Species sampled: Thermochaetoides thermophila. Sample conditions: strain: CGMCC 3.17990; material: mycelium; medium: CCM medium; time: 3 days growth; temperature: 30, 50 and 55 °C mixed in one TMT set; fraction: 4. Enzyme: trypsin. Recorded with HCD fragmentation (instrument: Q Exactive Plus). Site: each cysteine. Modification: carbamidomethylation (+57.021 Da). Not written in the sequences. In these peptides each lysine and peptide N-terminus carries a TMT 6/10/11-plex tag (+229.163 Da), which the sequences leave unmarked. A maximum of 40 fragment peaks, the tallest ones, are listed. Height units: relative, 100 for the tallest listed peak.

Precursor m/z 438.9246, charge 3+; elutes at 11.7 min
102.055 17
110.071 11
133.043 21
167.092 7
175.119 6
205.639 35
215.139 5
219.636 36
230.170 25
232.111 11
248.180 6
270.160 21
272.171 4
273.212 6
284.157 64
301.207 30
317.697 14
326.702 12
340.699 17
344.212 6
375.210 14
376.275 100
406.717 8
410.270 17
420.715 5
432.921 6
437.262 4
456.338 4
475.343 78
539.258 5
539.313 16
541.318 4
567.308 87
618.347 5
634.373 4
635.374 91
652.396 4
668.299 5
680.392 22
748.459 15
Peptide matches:
1) AHELCVK, probability 99%
Modifications: only the fixed ones
Molecular formula: C52[13C]8H101N13[15N]2O15S
Matched intensity: 79%
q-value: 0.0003
Source protein: E3 ubiquitin-protein ligase CHIP (CTHT_0036200, G0S7A9)
Protein positions: 98-104
Species: Chaetomium thermophilum
Matched peaks:
102.055 17 imm. E
110.071 11 imm. H
133.043 21 imm. C(cam)
167.092 7 unassigned
175.119 6 unassigned
205.639 35 unassigned
215.139 5 unassigned
219.636 36 b2(2+)
230.170 25 whole tag
232.111 11 unassigned
248.180 6 unassigned
270.160 21 unassigned
272.171 4 unassigned
273.212 6 a1
284.157 64 b3(2+)
301.207 30 b1
317.697 14 unassigned
326.702 12 unassigned
340.699 17 b4(2+)
344.212 6 unassigned
375.210 14 unassigned
376.275 100 y1
406.717 8 unassigned
410.270 17 a2
420.715 5 b5(2+)
432.921 6 precursor-18(3+)
437.262 4 unassigned
456.338 4 unassigned
475.343 78 y2
539.258 5 unassigned
539.313 16 a3
541.318 4 unassigned
567.308 87 b3
618.347 5 y3-17
634.373 4 unassigned
635.374 91 y3
652.396 4 a4
668.299 5 unassigned
680.392 22 b4
748.459 15 y4